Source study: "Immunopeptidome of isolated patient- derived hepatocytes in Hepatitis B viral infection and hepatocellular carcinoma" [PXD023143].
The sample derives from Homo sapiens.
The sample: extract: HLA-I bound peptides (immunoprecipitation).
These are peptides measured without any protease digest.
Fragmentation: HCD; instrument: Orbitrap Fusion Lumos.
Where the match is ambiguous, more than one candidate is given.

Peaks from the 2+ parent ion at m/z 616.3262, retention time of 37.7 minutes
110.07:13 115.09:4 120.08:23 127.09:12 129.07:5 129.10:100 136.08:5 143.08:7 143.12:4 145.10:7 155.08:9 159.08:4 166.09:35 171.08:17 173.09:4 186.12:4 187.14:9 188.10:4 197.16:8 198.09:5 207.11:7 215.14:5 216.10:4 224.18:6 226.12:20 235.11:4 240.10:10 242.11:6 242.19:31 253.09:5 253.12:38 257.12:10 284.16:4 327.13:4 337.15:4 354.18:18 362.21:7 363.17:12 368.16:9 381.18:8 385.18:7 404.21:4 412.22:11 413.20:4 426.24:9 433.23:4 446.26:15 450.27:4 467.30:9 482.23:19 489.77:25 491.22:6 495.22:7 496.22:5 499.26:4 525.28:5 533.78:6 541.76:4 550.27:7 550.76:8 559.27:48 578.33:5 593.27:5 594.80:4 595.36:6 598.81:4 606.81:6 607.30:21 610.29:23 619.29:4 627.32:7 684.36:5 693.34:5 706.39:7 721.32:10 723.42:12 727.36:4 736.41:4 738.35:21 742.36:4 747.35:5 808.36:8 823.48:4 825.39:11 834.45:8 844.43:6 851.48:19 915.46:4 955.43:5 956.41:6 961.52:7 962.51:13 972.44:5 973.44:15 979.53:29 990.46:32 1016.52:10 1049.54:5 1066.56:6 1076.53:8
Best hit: KLPQQQQQSF
How sure: confident
Chemical formula: C54H86N16O17 | Calculated mass: 1230.6357 Da | Precursor mass error: +1.8 ppm | Matched intensity: 44% | Cleavages seen: 7 of 9 | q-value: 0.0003 | Organism: Homo sapiens | Observed mass: 1230.638 Da
Interpreted peaks:
y1	166.09
y2	253.12
y3	381.18
y8	990.46
b2	242.19
b4	467.30
b5	595.36
b6	723.42
b6²⁺	362.21
b7	851.48
b7²⁺	426.24
b8	979.53
b9	1066.56
b9²⁺	533.78
y2-H2O	235.11
y3-H2O	363.17
y4-H2O	491.22
y5-H2O	619.29
y6-H2O	747.35
y8-H2O	972.44
y8-NH3	973.44
b2-H2O	224.18
b4-NH3	450.27
b5-NH3	578.33
b6-NH3	706.39
b7-NH3	834.45
b8-H2O	961.52
b8-NH3	962.51
b9-NH3	1049.54
b9-NH3²⁺	525.28
a7	823.48
internal PQQ	354.18
internal QQQ	385.18
internal PQQQ	482.23
internal PQQQQ	610.29
internal PQQQQQ	738.35
imm. F	120.08